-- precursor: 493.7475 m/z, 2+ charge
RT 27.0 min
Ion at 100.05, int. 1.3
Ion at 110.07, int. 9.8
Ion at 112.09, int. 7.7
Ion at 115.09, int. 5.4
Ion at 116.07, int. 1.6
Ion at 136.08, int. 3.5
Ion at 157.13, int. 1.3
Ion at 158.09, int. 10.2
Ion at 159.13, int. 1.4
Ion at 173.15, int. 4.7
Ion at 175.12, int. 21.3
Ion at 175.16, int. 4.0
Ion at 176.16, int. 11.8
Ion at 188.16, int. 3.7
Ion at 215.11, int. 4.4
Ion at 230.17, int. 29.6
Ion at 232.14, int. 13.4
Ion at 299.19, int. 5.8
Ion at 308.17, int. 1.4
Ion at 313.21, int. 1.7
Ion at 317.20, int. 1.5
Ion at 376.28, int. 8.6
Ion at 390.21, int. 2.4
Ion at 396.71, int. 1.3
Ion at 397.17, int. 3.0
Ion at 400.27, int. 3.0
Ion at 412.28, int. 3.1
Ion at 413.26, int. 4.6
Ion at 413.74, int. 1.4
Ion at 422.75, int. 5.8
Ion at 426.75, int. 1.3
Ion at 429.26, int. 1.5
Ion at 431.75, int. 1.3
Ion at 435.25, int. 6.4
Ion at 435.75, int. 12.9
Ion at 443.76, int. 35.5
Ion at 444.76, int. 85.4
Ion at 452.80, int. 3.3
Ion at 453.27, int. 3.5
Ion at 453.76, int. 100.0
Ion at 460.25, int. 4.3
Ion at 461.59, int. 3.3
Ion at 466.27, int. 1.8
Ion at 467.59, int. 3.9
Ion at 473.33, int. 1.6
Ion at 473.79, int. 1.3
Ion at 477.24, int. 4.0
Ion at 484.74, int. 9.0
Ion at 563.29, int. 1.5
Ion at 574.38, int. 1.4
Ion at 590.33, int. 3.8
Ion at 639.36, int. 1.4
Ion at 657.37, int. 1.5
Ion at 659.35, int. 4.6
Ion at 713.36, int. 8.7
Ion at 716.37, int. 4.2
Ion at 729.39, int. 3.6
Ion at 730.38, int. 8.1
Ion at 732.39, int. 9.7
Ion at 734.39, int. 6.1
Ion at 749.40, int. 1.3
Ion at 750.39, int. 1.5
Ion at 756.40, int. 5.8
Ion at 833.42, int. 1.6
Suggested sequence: (tmt)-S(ph)ISASGR
Certainty: 65%
Not ruled out: (tmt)-S(ph)LSGTGR [15%]; none of these [20%]
More than one peptide fits the precursor and some of the fragments.
Labelled peaks for the leading candidate:
m/z 112.09: imm R-NH3
m/z 158.09: y1-NH3
m/z 175.12: y1
m/z 215.11: y2-NH3
m/z 230.17: intact tag
m/z 232.14: y2
m/z 390.21: y4
m/z 397.17: b1
m/z 412.28: b2-H3PO4
m/z 444.76: p-H3PO4 2+
m/z 477.24: y5
m/z 484.74: p-H2O 2+
m/z 590.33: y6
m/z 657.37: b5-H3PO4

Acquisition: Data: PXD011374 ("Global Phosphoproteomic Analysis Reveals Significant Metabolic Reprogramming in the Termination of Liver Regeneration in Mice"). Sample origin: Mus musculus. Conditions of this sample: material: liver; extract: phosphopeptides (IMAC enrichment). Digest: trypsin. Data were collected with HCD fragmentation on Q Exactive Plus.